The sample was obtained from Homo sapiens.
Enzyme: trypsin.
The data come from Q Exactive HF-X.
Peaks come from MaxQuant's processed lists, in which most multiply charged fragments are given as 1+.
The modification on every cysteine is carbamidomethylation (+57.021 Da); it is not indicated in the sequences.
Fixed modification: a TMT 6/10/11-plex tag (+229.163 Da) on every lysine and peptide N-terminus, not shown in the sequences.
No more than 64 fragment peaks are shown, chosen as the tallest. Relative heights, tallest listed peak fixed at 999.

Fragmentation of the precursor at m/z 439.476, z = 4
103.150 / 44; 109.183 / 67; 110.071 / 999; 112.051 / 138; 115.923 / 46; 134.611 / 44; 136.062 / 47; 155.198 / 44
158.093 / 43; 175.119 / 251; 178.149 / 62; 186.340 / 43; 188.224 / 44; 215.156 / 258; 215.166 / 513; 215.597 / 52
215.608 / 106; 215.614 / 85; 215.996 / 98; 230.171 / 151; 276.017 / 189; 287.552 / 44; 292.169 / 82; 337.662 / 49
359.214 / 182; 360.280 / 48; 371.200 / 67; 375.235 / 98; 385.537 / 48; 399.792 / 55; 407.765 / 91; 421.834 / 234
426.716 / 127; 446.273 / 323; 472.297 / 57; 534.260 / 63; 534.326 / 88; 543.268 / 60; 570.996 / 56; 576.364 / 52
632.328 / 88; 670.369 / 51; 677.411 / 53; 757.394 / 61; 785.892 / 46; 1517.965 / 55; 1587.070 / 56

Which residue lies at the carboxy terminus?
The residue is arginine (R).

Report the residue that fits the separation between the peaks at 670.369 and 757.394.
Subtraction gives 87.025, which matches the residue mass of serine (S) (87.032).

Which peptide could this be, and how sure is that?
1) ELCHTQSSHASLR	firm, 99%

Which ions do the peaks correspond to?
110.071: immonium H
158.093: y1-NH3
175.119: y1
230.171: tag ion
292.169: y5^2+
359.214: b1
375.235: y3
426.716: b5-H2O^2+
446.273: y4
472.297: b2
534.260: b7-H2O^2+
543.268: b7^2+
632.328: b3
670.369: y6
757.394: y7

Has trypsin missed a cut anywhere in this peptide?
Missed sites: 0.

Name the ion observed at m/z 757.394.
The ion y7 accounts for m/z 757.394: the last 7 residues (SSHASLR), charge 1+.

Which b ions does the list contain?
b1, b2, b3 and b7.

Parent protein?
Ribosome-binding protein 1 (RRBP1, Q9P2E9), residues 890 to 902.